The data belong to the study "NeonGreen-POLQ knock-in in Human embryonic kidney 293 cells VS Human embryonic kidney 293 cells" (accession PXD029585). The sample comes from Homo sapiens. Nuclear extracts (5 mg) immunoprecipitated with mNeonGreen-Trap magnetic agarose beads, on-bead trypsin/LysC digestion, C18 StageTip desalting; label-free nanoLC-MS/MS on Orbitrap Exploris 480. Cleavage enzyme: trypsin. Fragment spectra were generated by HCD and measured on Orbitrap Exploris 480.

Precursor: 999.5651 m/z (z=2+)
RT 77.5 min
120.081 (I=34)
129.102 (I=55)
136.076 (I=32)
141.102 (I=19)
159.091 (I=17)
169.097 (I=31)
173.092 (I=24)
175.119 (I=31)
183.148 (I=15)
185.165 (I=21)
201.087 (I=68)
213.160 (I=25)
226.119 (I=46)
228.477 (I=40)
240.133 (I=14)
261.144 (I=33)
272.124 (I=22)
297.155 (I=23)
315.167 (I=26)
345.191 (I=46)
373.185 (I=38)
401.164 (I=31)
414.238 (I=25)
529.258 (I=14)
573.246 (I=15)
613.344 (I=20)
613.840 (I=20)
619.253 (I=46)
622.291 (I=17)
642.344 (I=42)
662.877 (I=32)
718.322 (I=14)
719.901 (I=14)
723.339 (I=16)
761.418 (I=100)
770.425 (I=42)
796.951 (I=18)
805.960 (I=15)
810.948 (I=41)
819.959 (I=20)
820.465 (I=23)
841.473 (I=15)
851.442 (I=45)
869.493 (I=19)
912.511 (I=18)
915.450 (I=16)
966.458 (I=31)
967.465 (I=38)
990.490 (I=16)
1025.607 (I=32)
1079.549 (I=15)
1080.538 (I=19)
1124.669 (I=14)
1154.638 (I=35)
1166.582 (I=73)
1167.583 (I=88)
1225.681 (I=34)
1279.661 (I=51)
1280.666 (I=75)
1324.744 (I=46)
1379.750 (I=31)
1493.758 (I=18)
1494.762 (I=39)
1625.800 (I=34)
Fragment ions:
761.418	b16-H2O^2+
201.087	b2
1324.744	b13
642.344	b6
770.425	b7
810.948	b17-H2O^2+
1154.638	b11
1225.681	b12
261.144	y2
662.877	b13^2+
1025.607	b10
401.164	b4
315.167	VGGT internal
173.092	a2
820.465	b17^2+ iso1
272.124	b3
613.840	b12^2+ iso1
819.959	b17^2+
613.344	b12^2+
869.493	b18^2+
912.511	b9
841.473	b8
529.258	b5
719.901	b15^2+
First choice: AEAEKIKAALEAVGGTVVLE
Certainty: strong, 90%
Monoisotopic mass: 1997.1045 Da
Precursor mass error: +5.6 ppm
Intensity explained: 38%
Cleavages seen: 15 of 19
Taxon: Homo sapiens
Observed mass: 1997.116 Da
Residues the ladder does not order: A1-E2, T16-V17, L19-E20